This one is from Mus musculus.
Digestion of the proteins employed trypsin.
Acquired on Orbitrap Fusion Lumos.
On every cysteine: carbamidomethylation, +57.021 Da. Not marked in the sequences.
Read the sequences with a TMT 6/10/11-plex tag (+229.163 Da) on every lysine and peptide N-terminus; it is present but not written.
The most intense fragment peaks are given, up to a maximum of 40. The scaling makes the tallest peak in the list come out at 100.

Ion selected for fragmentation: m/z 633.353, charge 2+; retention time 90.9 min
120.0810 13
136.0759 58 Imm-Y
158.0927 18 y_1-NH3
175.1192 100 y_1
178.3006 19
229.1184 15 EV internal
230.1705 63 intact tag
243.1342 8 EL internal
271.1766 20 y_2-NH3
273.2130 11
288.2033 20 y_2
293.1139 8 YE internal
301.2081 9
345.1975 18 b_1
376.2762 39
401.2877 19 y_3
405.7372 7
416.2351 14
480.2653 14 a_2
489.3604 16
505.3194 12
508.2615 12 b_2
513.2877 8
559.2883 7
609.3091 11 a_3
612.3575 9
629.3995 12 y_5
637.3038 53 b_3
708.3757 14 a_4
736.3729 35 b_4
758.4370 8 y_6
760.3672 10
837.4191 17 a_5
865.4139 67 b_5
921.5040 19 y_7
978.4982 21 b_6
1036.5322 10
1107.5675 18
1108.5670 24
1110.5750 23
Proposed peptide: DYEVELLR
ID confidence: 99%
Explained intensity: 72%; Bonds covered: 7 of 7; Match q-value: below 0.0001; Source protein: Nucleolar transcription factor 1 (Ubtf, P25976); Protein positions: 353-360; Organism: Mus musculus; Neutral mass: 1264.691 Da